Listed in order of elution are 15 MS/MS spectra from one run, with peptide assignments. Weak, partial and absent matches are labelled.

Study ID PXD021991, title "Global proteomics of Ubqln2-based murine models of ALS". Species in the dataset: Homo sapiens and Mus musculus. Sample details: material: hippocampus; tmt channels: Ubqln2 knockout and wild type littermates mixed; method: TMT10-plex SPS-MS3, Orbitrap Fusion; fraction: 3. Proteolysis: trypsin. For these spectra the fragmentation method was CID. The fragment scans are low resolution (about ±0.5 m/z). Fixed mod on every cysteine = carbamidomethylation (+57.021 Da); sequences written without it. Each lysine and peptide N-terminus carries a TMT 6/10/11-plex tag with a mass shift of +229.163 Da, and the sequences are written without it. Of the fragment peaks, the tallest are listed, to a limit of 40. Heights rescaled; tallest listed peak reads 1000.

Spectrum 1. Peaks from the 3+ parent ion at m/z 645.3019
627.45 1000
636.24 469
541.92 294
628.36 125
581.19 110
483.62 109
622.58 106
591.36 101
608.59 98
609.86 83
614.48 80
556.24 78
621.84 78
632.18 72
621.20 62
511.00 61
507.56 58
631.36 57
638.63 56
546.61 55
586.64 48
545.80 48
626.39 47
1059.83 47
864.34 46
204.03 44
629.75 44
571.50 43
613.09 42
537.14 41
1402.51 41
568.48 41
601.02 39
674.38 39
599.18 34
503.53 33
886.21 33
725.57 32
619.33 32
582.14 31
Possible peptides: unidentified
Measured neutral mass: 1932.884 Da

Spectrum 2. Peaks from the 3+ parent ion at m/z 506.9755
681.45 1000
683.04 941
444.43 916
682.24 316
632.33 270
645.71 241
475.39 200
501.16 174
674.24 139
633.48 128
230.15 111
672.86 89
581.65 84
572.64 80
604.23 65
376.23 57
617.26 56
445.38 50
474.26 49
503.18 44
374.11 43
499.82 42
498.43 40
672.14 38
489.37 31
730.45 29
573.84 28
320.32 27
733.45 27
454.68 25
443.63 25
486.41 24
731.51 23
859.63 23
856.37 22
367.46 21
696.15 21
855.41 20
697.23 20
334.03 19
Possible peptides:
#1 GSEEPGKK: favoured
Measured neutral mass: 1517.905 Da
Marked peaks: y4++ = 444.43; b4 = 632.33; a3 = 475.39; parent-H2O+++ = 501.16; b4 isotope = 633.48; b7++ = 572.64; y1 = 376.23; b3 = 503.18; b2 = 374.11; y2 = 733.45

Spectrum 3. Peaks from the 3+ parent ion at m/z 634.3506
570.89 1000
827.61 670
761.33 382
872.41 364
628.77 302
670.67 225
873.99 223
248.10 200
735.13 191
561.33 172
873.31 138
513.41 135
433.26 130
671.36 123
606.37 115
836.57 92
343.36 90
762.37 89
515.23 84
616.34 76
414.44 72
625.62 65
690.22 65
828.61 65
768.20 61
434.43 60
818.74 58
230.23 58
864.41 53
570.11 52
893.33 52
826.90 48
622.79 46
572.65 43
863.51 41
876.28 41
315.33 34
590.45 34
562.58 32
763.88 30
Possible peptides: unassigned
Measured neutral mass: 1900.030 Da

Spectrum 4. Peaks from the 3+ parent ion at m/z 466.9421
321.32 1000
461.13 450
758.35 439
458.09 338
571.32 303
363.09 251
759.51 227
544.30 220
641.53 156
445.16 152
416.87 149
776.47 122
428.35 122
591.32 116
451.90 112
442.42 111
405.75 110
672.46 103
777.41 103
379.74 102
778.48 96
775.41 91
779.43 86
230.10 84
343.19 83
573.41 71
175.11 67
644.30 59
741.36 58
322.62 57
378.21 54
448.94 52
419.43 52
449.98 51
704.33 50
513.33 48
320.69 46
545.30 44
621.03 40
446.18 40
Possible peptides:
#1 NTQANPPAK: probable
Calculated monoisotopic mass: 1397.8033 Da
Error: +0.9 ppm
Taxon: Mus musculus
Measured neutral mass: 1397.804 Da
Marked peaks: y4++ = 321.32; parent-H2O+++ = 461.13; b5 = 758.35; b5 isotope = 759.51; y3 = 544.30; y4 = 641.53; b2 = 445.16; b6++ = 428.35; b5++ = 379.74; b3 = 573.41; b4 = 644.30; b5-NH3 = 741.36; b4++ = 322.62; y5++ = 378.21; b2 isotope = 446.18

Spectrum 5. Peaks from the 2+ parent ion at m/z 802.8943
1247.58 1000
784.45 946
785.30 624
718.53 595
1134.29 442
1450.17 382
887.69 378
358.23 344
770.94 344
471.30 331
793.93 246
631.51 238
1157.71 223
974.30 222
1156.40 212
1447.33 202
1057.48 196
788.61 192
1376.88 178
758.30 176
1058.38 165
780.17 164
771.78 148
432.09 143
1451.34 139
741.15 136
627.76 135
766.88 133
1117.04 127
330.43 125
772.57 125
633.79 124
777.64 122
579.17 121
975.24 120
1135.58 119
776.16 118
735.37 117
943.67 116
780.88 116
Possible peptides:
#1 QLCSPQNVNCR: probable
Calculated monoisotopic mass: 1603.7762 Da
Error: -1.3 ppm
Taxon: Mus musculus
Measured neutral mass: 1603.774 Da
Marked peaks: y10 = 1247.58; b4 = 718.53; y9 = 1134.29; y7 = 887.69; b1 = 358.23; b2 = 471.30; parent-H2O++ = 793.93; b3 = 631.51; y8 = 974.30; b8 = 1156.40; b7 = 1057.48; b7 isotope = 1058.38; y3-NH3 = 432.09; y8 isotope = 975.24; b6 = 943.67

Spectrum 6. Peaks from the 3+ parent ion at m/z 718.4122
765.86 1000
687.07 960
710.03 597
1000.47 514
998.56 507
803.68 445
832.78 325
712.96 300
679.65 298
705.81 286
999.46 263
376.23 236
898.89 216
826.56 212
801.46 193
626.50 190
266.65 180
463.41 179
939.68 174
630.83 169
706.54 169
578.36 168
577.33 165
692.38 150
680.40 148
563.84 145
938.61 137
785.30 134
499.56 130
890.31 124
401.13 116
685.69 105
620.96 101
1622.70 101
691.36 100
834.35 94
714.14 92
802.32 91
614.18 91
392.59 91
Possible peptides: not identified
Measured neutral mass: 2152.215 Da

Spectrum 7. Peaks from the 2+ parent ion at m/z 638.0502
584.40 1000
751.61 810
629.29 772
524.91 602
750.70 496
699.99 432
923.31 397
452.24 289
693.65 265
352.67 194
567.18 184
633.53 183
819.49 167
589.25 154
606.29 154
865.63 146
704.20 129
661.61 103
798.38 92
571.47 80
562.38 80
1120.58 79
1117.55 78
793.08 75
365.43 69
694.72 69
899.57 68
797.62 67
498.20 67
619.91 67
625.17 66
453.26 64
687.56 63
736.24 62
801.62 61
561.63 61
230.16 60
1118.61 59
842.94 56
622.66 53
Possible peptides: none found
Measured neutral mass: 1274.086 Da

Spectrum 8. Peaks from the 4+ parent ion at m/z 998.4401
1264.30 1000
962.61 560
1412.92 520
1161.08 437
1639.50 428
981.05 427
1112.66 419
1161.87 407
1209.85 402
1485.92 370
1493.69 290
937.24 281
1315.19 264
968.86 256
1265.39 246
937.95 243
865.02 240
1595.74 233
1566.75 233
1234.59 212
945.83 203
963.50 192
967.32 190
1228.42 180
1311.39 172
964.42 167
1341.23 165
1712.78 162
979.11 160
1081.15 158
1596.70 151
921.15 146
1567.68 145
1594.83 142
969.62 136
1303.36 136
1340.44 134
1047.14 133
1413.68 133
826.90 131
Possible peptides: no peptide assigned
Measured neutral mass: 3989.731 Da

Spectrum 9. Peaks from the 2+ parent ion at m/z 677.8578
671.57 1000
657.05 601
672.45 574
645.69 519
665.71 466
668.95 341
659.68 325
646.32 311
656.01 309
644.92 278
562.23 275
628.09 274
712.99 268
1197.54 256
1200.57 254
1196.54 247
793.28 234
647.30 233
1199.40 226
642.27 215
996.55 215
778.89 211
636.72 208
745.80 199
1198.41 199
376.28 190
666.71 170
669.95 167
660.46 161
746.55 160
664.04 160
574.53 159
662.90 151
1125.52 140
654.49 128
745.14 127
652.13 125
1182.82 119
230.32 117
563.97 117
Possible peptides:
#1 ESSMEWK: uncertain
Measured neutral mass: 1353.701 Da
Marked peaks: parent-H2O++ = 668.95; b4-H2O = 646.32; y2 = 562.23; b5 = 793.28; y6 = 996.55; y1 = 376.28; b4 = 664.04

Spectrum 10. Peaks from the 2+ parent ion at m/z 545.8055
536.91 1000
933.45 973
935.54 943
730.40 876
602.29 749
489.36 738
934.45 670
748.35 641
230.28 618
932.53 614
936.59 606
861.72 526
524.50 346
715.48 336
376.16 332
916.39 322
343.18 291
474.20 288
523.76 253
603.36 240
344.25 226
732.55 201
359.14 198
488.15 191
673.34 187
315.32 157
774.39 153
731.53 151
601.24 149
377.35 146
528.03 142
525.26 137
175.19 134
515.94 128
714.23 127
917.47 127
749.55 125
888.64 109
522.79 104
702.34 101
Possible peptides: unknown
Measured neutral mass: 1089.596 Da

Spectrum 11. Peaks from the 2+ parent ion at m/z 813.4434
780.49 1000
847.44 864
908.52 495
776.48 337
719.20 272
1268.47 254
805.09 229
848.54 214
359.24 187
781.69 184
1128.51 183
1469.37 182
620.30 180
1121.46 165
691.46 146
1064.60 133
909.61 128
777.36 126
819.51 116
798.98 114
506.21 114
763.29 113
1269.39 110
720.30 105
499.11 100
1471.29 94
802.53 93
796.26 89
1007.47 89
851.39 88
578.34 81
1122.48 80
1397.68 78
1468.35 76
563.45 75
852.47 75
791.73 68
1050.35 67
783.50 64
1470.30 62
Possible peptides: no peptide assigned
Measured neutral mass: 1624.872 Da

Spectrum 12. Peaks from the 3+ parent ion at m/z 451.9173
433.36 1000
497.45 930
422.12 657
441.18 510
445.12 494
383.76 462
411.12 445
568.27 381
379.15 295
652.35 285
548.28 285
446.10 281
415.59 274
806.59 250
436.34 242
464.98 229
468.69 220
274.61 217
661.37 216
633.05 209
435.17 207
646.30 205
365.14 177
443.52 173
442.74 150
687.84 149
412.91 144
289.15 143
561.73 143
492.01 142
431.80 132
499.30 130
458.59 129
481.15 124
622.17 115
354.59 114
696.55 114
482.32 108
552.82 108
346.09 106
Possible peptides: unassigned
Measured neutral mass: 1352.730 Da

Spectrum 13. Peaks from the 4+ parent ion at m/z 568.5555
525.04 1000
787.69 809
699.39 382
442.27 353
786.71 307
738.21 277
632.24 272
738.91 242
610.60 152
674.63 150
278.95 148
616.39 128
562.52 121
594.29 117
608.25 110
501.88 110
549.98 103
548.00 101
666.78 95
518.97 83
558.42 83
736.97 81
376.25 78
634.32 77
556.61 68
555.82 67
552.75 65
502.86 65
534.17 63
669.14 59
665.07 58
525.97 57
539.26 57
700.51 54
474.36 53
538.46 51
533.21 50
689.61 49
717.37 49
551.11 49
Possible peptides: not identified
Measured neutral mass: 2270.193 Da

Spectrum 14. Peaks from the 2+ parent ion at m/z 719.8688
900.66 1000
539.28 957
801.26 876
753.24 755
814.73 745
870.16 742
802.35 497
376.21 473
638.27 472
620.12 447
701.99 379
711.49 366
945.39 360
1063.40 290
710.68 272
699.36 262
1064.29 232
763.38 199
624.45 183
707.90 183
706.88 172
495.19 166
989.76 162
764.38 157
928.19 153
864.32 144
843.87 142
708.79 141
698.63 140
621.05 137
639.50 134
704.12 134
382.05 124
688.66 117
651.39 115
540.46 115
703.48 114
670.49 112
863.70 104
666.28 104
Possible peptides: no peptide assigned
Measured neutral mass: 1437.723 Da

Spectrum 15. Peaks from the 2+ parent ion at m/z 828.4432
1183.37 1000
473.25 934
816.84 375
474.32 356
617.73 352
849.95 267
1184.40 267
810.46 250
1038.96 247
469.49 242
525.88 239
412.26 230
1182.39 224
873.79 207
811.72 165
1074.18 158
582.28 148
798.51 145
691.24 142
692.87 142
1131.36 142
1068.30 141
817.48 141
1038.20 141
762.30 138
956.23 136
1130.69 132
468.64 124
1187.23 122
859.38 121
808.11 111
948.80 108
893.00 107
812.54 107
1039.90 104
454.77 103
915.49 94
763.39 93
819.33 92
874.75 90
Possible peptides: none found
Measured neutral mass: 1654.872 Da